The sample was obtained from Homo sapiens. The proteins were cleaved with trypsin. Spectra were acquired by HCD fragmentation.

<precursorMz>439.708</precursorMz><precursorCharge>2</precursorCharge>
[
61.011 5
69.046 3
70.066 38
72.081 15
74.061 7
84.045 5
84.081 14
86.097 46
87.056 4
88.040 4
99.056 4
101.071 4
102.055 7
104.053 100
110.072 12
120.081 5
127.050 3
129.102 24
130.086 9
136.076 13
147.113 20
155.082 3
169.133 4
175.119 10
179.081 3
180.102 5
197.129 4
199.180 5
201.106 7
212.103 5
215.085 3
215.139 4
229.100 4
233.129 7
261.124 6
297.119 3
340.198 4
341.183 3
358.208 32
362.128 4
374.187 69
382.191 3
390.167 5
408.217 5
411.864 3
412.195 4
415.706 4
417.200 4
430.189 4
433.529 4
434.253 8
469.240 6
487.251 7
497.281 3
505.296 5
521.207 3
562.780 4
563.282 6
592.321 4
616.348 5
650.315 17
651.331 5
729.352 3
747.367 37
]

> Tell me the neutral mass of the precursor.
877.401 Da, the result of (m/z minus 1.00728) times 2.

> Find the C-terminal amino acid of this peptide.
K = lysine.

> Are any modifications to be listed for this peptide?
No modification to report.

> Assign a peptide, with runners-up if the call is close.
* MPYEPNK | 99%

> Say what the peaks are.
104.05 immonium M | 374.19 y6(2+) | 70.07 immonium P | 747.37 y6 | 358.21 y3 | 129.10 y1-H2O | 147.11 y1 | 650.32 y5 | 84.08 immonium K-NH3 | 136.08 immonium Y | 130.09 y1-NH3 | 201.11 a2 | 102.06 immonium E | 233.13 internal-PY-CO | 487.25 y4 | 261.12 internal-PY | 469.24 y4-H2O | 390.17 internal-PYE | 84.05 immonium E-H2O | 212.10 internal-PN | 87.06 immonium N | 229.10 b2 | 340.20 y3-H2O | 341.18 y3-NH3 | 521.21 b4 | 729.35 y6-H2O